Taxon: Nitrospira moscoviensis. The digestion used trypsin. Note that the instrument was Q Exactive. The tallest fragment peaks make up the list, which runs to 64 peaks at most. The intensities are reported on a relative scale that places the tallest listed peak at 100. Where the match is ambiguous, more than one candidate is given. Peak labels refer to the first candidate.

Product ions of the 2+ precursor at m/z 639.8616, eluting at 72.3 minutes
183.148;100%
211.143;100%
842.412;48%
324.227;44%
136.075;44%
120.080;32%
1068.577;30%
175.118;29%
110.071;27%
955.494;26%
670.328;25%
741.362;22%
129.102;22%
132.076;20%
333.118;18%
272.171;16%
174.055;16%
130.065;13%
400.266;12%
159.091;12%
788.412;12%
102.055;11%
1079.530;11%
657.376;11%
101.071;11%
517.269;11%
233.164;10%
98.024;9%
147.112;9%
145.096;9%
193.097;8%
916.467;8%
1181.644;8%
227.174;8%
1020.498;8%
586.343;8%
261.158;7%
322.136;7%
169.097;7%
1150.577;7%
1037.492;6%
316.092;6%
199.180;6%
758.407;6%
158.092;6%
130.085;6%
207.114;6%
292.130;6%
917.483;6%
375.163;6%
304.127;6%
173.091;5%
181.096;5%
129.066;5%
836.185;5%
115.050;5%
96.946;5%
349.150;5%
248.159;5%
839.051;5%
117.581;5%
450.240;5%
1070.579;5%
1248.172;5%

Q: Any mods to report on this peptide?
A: No.

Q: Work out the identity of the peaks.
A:
- y1 +R, 175.118
- y3 +QF, 450.240
- y5 +GY, 670.328
- y6 +A, 741.362
- y7 +T, 842.412
- y8 +L, 955.494
- y9 +L, 1068.577
- b2 +PL, 211.143
- b3 +L, 324.227
- y1-NH3, 158.092
- a2, 183.148
- internal AG, 129.066
- internal TA-CO, 145.096
- internal TA, 173.091
- internal LL-CO, 199.180
- internal LL, 227.174
- internal YQ, 292.130
- internal GYQ, 349.150
- immonium Q, 101.071
- immonium F, 120.080
- immonium Y, 136.075

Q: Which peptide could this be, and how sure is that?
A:
1. PLLLTAGYQFR, 99%